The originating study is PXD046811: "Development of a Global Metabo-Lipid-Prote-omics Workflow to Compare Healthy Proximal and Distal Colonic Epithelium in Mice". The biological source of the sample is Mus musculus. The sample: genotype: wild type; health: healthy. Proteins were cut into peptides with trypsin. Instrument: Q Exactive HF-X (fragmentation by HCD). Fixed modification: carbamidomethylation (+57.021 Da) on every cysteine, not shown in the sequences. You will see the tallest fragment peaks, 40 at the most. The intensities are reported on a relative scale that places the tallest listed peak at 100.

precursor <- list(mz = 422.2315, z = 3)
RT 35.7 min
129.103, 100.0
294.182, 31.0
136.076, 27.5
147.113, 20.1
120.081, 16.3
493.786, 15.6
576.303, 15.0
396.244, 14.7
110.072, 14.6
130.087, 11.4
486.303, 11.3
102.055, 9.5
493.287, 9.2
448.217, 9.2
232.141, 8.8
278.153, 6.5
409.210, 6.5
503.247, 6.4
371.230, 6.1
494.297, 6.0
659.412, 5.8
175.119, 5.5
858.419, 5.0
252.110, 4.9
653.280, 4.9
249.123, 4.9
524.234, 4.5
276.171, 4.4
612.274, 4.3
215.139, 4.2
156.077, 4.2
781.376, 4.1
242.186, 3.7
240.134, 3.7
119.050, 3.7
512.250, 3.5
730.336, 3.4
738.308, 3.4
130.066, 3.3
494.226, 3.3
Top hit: IKEIKEN(deam)DFK
Match probability: 0.99
PTMs: deamidation on N7; Bonds covered: 9 of 9; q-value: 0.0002; Source protein: Asporin (Aspn, Q99MQ4); Precursor neutral mass: 1263.673 Da
Matched peaks:
Imm-E	102.055
Imm-F	120.081
y1-18	129.103
y1-17	130.087
y1	147.113
b2	242.186
y2-18	276.171
y2	294.182
b3	371.230
y3	409.210
y8-18^2	503.247
y8^2	512.250
y4	524.234
y9^2	576.303
y5	653.280
y6	781.376